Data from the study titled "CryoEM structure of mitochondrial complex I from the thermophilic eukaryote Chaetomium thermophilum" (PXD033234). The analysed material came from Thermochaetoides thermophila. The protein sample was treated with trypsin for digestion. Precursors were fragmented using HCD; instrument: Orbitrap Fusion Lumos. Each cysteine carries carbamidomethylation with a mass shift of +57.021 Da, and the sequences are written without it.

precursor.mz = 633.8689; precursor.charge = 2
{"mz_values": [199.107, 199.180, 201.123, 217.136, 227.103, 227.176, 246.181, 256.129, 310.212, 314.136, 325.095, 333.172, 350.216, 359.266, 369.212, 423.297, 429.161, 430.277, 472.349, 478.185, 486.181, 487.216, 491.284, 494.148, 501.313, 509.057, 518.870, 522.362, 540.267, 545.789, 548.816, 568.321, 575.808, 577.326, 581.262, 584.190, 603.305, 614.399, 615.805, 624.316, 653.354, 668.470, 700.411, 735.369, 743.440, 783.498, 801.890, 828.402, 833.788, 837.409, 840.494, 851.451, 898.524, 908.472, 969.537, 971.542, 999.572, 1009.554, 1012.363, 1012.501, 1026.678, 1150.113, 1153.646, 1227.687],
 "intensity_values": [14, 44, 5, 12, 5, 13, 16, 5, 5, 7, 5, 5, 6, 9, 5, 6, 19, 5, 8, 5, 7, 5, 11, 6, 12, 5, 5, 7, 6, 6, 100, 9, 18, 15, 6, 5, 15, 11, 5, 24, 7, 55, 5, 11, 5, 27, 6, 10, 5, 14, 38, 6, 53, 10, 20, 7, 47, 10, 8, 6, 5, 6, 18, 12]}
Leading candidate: LGPTDDPVLLVK
Posterior probability: 99%
Modifications: none
Theoretical neutral mass: 1265.7231 Da
Precursor error: +0.1 ppm
Share of listed intensity explained: 59%
Bond coverage: 9 of 11
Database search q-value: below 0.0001
Neutral mass: 1265.723 Da
Order not fixed by the main ion series: P7-V8, V11-K12
Annotation: internal-PT = 199.11, internal-LL-CO = 199.18, internal-LL = 227.18, y2 = 246.18, internal-GPT = 256.13, internal-PVL = 310.21, internal-PTD = 314.14, y3 = 359.27, b4 = 369.21, internal-PVLL = 423.30, internal-PTDD = 429.16, y4 = 472.35, y9-H2O++ = 491.28, internal-PVLLV = 522.36, y10++ = 548.82, y11-H2O++ = 568.32, y11++ = 577.33, b6-H2O = 581.26, y6 = 668.47, y7 = 783.50, y8 = 898.52, b9 = 908.47, y9 = 999.57, y11 = 1153.65